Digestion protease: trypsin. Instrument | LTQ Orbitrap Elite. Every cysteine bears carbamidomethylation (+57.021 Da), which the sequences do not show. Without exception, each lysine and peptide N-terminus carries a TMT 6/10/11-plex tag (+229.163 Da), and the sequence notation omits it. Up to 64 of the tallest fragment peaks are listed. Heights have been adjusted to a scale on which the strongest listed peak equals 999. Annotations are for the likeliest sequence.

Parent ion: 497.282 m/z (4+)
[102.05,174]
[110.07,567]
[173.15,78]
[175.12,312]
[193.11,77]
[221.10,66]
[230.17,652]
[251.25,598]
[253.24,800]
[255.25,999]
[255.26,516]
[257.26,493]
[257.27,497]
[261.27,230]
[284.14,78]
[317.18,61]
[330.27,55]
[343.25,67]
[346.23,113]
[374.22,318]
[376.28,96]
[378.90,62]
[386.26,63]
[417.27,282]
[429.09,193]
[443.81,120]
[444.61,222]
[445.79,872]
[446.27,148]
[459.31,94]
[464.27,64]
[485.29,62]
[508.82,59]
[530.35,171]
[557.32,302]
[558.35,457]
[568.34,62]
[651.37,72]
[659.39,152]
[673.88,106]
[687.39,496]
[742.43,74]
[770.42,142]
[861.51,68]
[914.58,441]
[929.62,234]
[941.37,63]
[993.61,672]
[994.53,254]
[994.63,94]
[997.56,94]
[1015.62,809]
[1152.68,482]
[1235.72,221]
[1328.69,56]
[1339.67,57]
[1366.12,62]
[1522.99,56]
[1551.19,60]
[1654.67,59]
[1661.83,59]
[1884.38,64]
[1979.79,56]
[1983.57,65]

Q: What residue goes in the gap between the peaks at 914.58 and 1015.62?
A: The spacing comes out at 101.04. That corresponds to threonine (T), residue mass 101.05.

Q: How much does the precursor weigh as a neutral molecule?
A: Computed: 1985.099 Da. Method: (m/z − 1.00728) × 4.

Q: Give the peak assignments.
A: 175.12 is y(1), 557.32 is y(4), 914.58 is y(5), 1015.62 is y(6), 1152.68 is y(7), 374.22 is b(2), 558.35 is b(4), 687.39 is b(5), 1235.72 is y(8)-CH4SO, 770.42 is b(6)-CH4SO, 346.23 is a(2), 417.27 is a(3), 530.35 is a(4), 659.39 is a(5), 102.05 is imm(E), 110.07 is imm(H), 230.17 is whole tag

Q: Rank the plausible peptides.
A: {"GSALEM(ox)HTKPWVR": 0.99}

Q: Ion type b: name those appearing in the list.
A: b2, b4 and b5.

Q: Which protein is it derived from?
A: Betaine-homocysteine methyltransferase (A0A3Q2E172), residues 337 to 349 (other genes whose proteins hold it: 5).